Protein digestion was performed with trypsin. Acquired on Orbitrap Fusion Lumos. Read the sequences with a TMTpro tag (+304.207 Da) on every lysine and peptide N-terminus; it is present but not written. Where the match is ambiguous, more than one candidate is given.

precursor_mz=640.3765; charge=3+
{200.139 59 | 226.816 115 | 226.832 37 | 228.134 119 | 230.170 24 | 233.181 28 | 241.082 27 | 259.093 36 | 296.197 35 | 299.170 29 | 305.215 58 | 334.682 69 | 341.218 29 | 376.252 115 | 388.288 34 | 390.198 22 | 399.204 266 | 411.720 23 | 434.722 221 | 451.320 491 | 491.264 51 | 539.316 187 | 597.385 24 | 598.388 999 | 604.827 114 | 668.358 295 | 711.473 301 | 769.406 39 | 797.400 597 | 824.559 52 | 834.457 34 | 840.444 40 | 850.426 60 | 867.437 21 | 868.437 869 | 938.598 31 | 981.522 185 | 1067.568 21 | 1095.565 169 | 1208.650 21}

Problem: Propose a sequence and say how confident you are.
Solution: AYEEALNLLFK
Certainty: almost certain
Alternative assignments: nothing close

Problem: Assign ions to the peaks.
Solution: 451.320 [y1]; 598.388 [y2]; 711.473 [y3]; 824.559 [y4]; 938.598 [y5]; 376.252 [b1]; 539.316 [b2]; 668.358 [b3]; 797.400 [b4]; 868.437 [b5]; 981.522 [b6]; 1095.565 [b7]; 1208.650 [b8]; 850.426 [b5-H2O]; 769.406 [a4]; 840.444 [a5]; 1067.568 [a7]; 200.139 [LN-CO internal]; 228.134 [LN internal]; 241.082 [EE-H2O internal]; 259.093 [EE internal]; 299.170 [ALN internal]; 341.218 [LNL internal]; 305.215 [cleaved tag]

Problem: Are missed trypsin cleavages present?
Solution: None.

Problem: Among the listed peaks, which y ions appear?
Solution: y1, y2, y3, y4 and y5.

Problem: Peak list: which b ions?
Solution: b1, b2, b3, b4, b5, b6, b7 and b8.